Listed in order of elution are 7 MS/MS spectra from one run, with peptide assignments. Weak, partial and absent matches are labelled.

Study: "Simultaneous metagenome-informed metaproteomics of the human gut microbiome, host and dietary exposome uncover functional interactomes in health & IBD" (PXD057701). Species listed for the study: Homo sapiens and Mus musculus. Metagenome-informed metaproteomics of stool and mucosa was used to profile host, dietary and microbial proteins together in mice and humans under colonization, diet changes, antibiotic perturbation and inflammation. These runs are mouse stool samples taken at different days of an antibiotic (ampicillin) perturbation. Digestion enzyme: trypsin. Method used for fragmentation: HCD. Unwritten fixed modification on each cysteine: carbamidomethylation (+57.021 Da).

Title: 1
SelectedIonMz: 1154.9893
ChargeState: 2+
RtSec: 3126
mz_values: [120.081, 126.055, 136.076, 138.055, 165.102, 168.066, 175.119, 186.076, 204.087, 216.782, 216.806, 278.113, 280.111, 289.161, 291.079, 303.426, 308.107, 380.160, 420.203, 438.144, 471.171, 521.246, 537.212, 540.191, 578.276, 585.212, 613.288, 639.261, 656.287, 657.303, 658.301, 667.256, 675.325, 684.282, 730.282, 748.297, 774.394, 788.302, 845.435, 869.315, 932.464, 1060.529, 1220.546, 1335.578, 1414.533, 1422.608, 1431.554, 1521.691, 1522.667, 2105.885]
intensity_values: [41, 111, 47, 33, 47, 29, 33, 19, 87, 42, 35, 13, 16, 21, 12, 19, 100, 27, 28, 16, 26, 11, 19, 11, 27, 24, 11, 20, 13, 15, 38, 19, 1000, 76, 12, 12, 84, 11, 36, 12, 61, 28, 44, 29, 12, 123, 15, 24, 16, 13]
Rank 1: FCYN[HexNAc]VSDCQSAVPGTMNR [likely, 80%] or FCYNVS[HexNAc]DCQSAVPGTMNR [unlikely, 10%]
Annotated peaks under the best match:
* 120.081 = Imm-F
* 136.076 = Imm-Y
* 175.119 = y1
* 280.111 = a2
* 289.161 = y2
* 308.107 = b2
* 420.203 = y3
* 471.171 = b3
* 521.246 = y4
* 578.276 = y5
* 657.303 = y6-H2O
* 658.301 = y6-NH3
* 675.325 = y6
* 774.394 = y7
* 788.302 = b4
* 845.435 = y8
* 932.464 = y9
* 1060.529 = y10
* 1220.546 = y11
* 1335.578 = y12
* 1422.608 = y13
* 1521.691 = y14

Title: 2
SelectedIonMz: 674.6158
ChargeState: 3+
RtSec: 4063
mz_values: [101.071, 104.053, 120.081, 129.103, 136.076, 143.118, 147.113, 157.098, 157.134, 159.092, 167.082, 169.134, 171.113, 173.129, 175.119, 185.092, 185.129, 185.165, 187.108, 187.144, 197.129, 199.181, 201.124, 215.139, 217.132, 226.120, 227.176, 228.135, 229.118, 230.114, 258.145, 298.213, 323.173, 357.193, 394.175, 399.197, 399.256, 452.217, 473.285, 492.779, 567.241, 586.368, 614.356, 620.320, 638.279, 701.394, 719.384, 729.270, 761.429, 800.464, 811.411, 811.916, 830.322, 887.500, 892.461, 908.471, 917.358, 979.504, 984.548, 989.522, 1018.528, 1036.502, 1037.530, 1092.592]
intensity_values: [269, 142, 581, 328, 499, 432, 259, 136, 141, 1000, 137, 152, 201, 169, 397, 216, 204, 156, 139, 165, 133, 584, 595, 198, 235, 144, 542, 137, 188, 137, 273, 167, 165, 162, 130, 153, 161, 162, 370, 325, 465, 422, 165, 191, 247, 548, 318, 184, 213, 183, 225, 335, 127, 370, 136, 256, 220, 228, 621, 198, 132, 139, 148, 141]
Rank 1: GLWMECVTQSTGMM[Oxidation]SCK [possible, 50%] or GLWMECVTQSTGM[Oxidation]MSCK [possible, 40%]
Annotated peaks under the best match:
* 101.071 = Imm-Q
* 104.053 = Imm-M
* 129.103 = y1-H2O
* 143.118 = a2
* 147.113 = y1
* 159.092 = Imm-W
* 171.113 = b2
* 357.193 = b3
* 394.175 = y3
* 729.270 = y6
* 830.322 = y7
* 917.358 = y8

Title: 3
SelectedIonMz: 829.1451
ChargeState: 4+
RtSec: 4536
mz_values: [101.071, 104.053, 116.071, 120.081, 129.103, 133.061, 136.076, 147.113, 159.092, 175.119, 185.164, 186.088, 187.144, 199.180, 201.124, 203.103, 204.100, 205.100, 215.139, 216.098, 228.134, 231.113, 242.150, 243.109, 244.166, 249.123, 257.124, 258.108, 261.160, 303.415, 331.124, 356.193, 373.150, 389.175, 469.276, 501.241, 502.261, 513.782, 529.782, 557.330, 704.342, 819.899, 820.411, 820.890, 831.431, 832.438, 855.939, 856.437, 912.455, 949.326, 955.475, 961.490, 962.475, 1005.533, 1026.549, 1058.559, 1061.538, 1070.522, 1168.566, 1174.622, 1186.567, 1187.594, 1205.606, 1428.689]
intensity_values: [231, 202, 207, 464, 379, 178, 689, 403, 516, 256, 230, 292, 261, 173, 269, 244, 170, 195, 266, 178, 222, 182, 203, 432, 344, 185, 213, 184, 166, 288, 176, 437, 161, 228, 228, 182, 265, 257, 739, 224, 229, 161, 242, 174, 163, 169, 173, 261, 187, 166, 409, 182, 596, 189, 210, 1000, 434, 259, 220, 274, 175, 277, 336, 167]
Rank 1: VSDSCNN[Deamidated]GNLINWQALNYEDNGYVVTKPK [unlikely, 25%] or VSDSCNNGNLIN[Deamidated]WQALNYEDNGYVVTKPK [unlikely, 15%] or VSDSCNNGNLINWQALNYEDN[Deamidated]GYVVTKPK [unlikely, 5%] or VSDSCNNGN[Deamidated]LINWQALNYEDNGYVVTKPK [unlikely, 5%]
Annotated peaks under the best match:
* 101.071 = Imm-Q
* 129.103 = y1-H2O
* 136.076 = Imm-Y
* 147.113 = y1
* 159.092 = Imm-W
* 244.166 = y2
* 820.411 = y14²⁺
* 855.939 = y15²⁺
* 856.437 = y15²⁺+i
* 949.326 = b9

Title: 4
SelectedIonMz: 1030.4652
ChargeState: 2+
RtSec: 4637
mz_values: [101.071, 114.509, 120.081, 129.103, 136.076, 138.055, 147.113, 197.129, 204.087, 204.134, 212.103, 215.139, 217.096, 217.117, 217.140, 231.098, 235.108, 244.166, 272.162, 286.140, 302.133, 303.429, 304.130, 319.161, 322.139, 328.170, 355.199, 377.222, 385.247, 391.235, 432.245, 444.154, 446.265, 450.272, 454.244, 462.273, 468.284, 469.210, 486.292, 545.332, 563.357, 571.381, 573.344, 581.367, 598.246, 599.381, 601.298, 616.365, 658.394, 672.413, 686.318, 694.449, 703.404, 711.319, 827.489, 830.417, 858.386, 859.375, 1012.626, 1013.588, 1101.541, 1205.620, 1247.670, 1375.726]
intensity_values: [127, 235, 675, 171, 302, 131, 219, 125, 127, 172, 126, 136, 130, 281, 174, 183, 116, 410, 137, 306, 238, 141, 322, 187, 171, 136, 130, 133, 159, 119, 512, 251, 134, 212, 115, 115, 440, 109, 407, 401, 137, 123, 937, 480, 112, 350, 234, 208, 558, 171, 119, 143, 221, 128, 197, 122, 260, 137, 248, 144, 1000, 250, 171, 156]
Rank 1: SSFFSGSCVPCADPVAFPK [probable, 90%]
Calculated monoisotopic mass: 2058.9179 Da; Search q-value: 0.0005
Annotated peaks:
* 120.081 = Imm-F
* 129.103 = y1-H2O
* 147.113 = y1
* 244.166 = y2
* 304.130 = b3-H2O
* 322.139 = b3
* 391.235 = y3
* 444.154 = PCAD internal
* 462.273 = y4
* 469.210 = b4
* 658.394 = y6
* 1101.541 = y10

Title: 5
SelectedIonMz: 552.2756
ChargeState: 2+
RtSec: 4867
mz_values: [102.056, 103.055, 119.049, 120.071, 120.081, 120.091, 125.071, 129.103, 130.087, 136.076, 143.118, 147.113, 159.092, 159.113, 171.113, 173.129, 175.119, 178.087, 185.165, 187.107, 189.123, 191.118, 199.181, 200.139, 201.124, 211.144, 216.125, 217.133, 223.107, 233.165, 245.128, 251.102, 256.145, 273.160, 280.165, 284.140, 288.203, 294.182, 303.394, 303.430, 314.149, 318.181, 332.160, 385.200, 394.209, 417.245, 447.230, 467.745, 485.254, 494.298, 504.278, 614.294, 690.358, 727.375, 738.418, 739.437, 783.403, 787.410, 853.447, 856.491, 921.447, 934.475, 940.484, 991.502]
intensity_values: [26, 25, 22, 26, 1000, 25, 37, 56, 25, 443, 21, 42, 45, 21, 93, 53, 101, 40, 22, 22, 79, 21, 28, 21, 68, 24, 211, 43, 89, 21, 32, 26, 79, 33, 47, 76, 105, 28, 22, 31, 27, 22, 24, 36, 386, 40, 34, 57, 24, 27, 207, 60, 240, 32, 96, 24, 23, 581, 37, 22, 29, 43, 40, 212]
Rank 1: YSDPFSIFK [likely, 80%]
Annotated peaks:
* 120.081 = Imm-F
* 129.103 = y1-H2O
* 130.087 = y1-NH3
* 136.076 = Imm-Y
* 147.113 = y1
* 223.107 = a2
* 251.102 = b2
* 294.182 = y2
* 314.149 = PFS-H2O internal
* 332.160 = PFS internal
* 494.298 = y4
* 738.418 = y6
* 853.447 = y7
* 940.484 = y8

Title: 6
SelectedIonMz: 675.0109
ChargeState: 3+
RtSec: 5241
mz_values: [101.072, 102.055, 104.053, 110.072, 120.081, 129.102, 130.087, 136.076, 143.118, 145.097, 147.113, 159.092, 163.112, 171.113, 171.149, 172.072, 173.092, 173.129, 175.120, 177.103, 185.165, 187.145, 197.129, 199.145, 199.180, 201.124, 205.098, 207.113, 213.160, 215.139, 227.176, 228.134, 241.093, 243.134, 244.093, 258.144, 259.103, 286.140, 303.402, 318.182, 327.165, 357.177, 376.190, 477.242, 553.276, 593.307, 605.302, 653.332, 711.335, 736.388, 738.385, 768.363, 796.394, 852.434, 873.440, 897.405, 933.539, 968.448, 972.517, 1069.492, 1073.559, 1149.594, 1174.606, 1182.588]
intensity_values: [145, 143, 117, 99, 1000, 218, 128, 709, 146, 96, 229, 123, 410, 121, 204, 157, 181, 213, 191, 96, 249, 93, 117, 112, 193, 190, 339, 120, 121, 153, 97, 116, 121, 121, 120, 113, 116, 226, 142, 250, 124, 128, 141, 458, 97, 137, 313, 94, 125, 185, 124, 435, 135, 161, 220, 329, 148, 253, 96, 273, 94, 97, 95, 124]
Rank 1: GNSIENILLTAEYQTSNR [confident, 99%]
Calculated monoisotopic mass: 2022.0018 Da; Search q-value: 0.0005
Annotated peaks:
* 101.072 = Imm-Q
* 102.055 = Imm-E
* 136.076 = Imm-Y
* 172.072 = b2
* 175.120 = y1
* 241.093 = b3-H2O
* 259.103 = b3
* 357.177 = IEN internal
* 376.190 = y3
* 477.242 = y4
* 605.302 = y5
* 711.335 = b7-NH3
* 768.363 = y6
* 897.405 = y7
* 968.448 = y8
* 1069.492 = y9
* 1182.588 = y10

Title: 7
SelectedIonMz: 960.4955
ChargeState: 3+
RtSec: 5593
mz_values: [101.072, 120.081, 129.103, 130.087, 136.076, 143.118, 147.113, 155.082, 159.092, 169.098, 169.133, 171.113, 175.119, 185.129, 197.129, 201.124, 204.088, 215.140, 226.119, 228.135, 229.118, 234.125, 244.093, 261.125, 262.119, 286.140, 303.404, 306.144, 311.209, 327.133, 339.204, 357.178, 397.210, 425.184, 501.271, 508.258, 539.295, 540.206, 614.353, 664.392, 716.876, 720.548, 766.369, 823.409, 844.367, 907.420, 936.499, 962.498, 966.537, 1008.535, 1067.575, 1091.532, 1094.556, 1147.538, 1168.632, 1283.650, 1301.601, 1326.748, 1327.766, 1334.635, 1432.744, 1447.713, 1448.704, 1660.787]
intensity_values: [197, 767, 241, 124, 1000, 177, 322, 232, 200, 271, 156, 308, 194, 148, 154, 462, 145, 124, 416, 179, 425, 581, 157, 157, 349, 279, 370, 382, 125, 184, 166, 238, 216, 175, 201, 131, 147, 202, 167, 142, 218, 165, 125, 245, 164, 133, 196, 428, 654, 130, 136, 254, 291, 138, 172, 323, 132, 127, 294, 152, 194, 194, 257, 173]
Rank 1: VADALANAAGHLDDLPGALSALSDLH[Oxidation]AHK [unlikely, 20%] or VADALANAAGHLDDLPGALSALSDLHAH[Oxidation]K [unlikely, 20%]
Annotated peaks under the best match:
* 129.103 = y1-H2O
* 130.087 = y1-NH3
* 143.118 = a2
* 147.113 = y1
* 171.113 = b2
* 286.140 = b3
* 357.178 = b4
* 508.258 = y4
* 716.876 = y14²⁺
* 823.409 = y7
* 936.499 = y8
* 1094.556 = y10
* 1334.635 = b14
* 1432.744 = y14
* 1447.713 = b15
* 1448.704 = b15+i